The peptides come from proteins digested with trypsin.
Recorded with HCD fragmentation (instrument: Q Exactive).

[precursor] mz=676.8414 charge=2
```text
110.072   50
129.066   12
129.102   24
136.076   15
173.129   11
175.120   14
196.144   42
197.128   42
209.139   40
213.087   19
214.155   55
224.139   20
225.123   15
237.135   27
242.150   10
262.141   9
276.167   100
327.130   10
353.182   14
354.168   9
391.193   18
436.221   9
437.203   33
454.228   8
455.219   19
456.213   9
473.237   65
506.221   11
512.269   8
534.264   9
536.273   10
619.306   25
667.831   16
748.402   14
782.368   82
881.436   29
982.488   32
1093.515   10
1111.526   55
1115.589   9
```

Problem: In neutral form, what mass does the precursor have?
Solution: Take the m/z, subtract 1.00728, multiply what remains by 2, and you get 1351.668 Da.

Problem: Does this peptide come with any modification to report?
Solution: None to report.

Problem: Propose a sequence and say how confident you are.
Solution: QIETVYLDDTR
Confidence: 0.99

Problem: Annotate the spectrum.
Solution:
m/z 276.167: y2
m/z 782.368: y6
m/z 1111.526: y9
m/z 214.155: a2
m/z 982.488: y8
m/z 881.436: y7
m/z 619.306: y5
m/z 224.139: b2-H2O
m/z 455.219: b4-NH3
m/z 391.193: y3
m/z 667.831: prec-H2O^2
m/z 225.123: b2-NH3
m/z 136.076: immonium Y
m/z 175.120: y1
m/z 353.182: b3-H2O
m/z 506.221: y4
m/z 242.150: b2
m/z 1093.515: y9-H2O
m/z 354.168: b3-NH3
m/z 454.228: b4-H2O

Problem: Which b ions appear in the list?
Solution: b2.

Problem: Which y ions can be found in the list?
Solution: y1, y2, y3, y4, y5, y6, y7, y8 and y9.

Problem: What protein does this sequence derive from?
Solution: Coatomer subunit beta (BJF96_g5154, A0AA45ALH8), residues 640 to 650; number of other genes with the same peptide: 1.

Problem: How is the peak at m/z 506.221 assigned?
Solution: The peak at m/z 506.221 is assigned to y4, which represents the last 4 residues (DDTR), charge 1+.